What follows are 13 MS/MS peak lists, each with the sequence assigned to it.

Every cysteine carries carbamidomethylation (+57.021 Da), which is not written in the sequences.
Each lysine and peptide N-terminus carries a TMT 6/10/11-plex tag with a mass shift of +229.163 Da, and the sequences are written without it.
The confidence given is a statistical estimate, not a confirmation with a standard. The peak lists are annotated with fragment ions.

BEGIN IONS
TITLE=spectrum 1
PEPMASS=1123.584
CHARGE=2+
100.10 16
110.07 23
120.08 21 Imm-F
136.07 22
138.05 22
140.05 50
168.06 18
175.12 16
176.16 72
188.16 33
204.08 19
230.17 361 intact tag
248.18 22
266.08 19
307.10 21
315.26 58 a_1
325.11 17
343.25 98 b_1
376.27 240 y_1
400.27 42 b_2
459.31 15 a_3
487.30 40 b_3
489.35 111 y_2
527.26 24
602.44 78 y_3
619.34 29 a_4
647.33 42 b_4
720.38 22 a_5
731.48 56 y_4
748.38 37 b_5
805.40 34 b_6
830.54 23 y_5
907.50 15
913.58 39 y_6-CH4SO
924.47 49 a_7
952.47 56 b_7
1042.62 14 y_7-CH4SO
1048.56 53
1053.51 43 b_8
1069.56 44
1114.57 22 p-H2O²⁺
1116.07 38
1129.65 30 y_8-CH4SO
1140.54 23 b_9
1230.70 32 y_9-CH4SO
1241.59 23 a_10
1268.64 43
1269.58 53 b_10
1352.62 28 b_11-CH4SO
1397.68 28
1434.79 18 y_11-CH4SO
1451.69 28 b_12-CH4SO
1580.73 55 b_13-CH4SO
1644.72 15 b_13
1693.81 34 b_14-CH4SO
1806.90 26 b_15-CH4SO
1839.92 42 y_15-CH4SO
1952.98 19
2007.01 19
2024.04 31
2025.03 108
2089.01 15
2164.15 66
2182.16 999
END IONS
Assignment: IGSCTGFTSEM[Oxidation]VEILK, 0.99

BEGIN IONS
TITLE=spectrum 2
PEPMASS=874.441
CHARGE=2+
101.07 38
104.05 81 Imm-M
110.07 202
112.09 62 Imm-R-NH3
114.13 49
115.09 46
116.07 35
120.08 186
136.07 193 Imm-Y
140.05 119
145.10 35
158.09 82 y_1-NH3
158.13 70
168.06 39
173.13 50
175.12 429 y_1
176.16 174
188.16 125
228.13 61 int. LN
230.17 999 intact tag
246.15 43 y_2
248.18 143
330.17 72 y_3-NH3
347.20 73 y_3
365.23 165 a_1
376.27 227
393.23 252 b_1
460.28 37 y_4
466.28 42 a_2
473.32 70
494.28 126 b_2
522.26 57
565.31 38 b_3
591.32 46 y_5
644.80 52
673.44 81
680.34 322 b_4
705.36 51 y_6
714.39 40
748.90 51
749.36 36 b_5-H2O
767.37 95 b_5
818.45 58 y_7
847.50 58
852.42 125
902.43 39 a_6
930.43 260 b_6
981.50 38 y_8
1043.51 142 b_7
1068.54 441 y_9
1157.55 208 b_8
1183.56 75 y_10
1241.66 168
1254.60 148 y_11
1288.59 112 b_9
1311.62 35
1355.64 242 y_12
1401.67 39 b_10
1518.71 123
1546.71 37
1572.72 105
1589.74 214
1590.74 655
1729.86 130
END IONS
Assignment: YTADSYLNMITAR, 0.99

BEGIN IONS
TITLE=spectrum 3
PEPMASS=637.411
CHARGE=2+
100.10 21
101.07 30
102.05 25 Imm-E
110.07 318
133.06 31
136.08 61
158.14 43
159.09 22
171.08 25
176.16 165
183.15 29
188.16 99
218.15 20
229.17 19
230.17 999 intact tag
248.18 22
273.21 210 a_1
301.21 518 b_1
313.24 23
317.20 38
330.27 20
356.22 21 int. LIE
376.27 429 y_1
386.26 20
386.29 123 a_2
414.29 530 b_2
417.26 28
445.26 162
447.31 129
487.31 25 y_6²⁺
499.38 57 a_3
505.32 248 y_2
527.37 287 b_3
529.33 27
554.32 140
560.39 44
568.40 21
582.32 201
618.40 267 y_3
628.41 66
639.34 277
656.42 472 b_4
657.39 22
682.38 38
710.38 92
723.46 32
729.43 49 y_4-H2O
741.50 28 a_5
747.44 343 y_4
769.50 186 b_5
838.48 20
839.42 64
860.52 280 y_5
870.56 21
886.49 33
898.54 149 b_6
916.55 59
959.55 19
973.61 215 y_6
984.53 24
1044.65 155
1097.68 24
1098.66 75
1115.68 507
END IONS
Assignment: ALIEIEK, 0.90

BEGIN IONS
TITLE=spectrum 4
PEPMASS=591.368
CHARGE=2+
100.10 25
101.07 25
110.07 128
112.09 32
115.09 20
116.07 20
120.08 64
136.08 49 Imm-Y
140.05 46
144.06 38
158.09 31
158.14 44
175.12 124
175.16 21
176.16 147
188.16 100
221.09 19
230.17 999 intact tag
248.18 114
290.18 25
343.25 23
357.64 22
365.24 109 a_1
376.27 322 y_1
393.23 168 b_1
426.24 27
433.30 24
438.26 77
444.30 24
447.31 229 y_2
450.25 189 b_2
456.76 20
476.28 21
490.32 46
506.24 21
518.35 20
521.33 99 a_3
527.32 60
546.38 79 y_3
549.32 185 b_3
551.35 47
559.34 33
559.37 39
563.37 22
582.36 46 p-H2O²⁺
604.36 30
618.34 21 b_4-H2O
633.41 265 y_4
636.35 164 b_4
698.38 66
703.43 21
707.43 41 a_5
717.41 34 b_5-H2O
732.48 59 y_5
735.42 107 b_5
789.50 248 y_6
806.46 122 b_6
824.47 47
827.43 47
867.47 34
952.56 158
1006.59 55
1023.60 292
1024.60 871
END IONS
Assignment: YGVSVAK, 0.99

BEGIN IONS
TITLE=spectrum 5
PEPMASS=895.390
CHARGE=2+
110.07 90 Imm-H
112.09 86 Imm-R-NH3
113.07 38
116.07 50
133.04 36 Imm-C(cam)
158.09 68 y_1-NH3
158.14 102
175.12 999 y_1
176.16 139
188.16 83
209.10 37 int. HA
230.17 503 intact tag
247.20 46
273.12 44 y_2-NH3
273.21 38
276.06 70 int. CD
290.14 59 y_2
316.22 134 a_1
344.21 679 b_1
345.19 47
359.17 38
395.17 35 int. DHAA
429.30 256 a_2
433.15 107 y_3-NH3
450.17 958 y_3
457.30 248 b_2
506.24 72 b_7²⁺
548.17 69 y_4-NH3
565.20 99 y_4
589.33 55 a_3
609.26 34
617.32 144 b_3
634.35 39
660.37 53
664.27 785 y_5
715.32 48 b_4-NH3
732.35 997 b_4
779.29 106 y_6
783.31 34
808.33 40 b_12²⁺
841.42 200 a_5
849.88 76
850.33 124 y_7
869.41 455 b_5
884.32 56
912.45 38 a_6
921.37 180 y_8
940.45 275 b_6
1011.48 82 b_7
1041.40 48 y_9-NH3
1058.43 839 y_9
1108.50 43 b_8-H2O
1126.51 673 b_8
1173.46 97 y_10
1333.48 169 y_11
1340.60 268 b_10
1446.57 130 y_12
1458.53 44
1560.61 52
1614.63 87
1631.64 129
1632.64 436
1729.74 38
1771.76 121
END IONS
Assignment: NICDHAADVDCDR, 0.99

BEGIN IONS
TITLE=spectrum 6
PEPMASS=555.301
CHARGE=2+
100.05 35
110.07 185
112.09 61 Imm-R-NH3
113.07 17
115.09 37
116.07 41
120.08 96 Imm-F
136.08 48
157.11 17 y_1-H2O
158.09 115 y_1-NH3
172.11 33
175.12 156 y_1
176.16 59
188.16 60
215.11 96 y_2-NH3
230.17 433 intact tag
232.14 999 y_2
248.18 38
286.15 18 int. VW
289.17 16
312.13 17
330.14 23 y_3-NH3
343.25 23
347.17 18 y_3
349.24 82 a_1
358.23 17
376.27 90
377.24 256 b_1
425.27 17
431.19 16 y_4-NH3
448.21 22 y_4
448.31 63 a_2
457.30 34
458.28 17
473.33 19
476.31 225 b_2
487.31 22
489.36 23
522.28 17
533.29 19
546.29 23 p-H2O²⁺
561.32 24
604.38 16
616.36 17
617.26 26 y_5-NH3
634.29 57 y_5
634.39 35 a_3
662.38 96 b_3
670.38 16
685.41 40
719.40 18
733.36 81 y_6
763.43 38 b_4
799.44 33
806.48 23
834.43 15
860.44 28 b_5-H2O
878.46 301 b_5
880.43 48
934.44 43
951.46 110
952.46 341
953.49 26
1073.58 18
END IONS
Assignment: FVWTDGR, 0.99

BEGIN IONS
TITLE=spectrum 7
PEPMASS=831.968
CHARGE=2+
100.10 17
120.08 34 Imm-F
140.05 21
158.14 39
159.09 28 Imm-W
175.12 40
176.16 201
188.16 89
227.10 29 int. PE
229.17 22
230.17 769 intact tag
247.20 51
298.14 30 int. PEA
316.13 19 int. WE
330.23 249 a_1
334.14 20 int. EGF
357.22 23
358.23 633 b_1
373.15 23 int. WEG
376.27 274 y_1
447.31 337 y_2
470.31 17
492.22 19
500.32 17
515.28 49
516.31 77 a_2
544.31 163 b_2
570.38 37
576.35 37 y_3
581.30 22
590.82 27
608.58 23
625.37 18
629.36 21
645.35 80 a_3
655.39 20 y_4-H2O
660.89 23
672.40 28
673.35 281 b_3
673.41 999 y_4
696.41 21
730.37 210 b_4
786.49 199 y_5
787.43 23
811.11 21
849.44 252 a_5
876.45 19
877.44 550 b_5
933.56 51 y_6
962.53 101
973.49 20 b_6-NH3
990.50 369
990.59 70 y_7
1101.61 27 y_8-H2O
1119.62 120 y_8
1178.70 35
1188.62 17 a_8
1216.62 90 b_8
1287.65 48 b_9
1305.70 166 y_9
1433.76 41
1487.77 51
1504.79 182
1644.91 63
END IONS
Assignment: QWEGFLPEAK, 0.99

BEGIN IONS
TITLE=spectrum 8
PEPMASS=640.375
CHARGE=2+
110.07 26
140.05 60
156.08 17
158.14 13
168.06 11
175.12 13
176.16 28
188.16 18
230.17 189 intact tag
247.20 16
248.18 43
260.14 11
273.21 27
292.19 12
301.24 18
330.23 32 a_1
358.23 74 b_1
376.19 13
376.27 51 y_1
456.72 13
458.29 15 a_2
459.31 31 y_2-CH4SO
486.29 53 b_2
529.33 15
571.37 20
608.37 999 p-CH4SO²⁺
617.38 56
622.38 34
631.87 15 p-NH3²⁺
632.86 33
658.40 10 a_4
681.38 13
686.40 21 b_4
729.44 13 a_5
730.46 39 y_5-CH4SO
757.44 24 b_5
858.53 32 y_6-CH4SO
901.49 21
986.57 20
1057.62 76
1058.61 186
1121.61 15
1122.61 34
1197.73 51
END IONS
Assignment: QQSLAM[Oxidation]K, 0.90

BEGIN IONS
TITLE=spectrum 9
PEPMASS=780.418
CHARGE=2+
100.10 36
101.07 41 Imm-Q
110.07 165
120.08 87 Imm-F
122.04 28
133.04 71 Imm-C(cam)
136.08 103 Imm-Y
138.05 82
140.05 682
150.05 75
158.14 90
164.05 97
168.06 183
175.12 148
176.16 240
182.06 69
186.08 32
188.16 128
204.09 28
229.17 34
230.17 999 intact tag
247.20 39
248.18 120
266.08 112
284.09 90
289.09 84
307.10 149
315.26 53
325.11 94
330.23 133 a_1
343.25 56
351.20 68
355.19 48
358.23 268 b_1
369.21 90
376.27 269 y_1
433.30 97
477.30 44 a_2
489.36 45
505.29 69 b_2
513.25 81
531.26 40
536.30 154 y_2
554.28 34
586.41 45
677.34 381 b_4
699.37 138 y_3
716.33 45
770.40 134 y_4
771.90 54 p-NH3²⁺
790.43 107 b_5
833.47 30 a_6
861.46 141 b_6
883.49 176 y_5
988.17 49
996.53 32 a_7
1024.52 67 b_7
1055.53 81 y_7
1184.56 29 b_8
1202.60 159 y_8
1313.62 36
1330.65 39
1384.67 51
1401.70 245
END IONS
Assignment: QFGDIAYCK, 0.99

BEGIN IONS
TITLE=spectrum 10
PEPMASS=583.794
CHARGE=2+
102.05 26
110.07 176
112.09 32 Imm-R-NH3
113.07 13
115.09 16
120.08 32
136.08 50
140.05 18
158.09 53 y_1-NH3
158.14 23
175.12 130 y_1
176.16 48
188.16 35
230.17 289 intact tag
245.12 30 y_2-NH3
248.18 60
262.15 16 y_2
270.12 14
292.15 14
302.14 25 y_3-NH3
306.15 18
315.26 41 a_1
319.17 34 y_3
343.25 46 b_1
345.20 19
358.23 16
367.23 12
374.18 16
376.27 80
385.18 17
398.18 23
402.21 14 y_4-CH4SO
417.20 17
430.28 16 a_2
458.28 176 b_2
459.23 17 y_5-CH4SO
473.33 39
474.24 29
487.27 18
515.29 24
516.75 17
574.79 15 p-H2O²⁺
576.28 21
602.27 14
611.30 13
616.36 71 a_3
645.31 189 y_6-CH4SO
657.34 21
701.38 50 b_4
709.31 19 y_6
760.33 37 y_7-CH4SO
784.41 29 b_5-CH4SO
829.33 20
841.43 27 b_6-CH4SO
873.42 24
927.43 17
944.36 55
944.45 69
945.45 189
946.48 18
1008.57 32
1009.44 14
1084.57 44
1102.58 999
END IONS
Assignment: LDWGM[Oxidation]GSR, 0.99

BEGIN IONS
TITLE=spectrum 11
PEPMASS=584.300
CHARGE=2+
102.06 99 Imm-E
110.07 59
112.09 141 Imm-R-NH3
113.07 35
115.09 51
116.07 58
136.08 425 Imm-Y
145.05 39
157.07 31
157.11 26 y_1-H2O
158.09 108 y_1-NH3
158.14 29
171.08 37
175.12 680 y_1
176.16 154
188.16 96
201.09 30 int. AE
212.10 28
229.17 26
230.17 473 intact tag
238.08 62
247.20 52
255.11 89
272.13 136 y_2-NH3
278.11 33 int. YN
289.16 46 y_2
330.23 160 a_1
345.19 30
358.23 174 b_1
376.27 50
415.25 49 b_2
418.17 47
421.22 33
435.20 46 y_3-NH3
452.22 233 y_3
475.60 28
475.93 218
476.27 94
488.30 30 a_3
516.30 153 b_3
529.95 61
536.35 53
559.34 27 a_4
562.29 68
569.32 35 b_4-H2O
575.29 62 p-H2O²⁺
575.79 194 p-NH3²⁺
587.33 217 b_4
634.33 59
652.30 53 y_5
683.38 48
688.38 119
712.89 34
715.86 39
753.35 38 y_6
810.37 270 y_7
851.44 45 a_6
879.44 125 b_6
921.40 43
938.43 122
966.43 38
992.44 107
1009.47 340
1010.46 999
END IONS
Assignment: QGTAEYNR, 0.99

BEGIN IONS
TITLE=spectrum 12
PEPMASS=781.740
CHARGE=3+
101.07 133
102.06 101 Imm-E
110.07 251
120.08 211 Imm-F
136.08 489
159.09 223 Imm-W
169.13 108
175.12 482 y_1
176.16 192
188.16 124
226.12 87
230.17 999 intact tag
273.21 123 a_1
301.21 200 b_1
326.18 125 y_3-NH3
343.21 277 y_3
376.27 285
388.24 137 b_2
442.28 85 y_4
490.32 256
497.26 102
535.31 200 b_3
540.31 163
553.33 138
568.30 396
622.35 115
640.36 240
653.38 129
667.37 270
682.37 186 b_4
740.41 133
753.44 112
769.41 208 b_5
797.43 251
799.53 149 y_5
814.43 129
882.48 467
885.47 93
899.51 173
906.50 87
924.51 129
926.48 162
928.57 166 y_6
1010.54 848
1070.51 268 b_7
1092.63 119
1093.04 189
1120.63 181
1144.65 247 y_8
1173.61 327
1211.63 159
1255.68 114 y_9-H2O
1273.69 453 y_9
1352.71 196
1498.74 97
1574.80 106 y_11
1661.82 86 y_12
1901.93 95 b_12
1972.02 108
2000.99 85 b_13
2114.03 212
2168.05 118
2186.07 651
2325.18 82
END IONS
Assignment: ASFFSWDESEEKVPAR, 0.99

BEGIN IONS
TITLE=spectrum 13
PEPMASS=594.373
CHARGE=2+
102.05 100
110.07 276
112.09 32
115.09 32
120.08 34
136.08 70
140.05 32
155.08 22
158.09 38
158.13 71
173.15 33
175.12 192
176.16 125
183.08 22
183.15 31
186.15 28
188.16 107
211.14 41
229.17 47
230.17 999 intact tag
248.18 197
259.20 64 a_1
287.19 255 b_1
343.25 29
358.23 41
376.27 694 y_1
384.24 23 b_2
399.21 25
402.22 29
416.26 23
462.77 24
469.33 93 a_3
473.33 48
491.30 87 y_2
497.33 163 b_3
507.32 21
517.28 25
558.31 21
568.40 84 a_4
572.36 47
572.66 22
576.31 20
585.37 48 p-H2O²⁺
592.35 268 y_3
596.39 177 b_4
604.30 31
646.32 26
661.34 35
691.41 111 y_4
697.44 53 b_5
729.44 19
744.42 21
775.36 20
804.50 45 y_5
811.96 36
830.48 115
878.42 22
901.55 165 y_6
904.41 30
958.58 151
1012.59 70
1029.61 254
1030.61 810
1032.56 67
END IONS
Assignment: GPLVTDK, 0.99

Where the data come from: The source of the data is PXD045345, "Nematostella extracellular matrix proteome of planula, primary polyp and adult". Species sampled: Nematostella vectensis. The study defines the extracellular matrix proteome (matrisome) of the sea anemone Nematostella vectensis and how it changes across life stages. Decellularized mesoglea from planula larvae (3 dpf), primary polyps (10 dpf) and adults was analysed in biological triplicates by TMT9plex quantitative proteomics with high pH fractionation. Peptides were produced with trypsin as the protease. Tandem mass spectra were obtained on Q Exactive.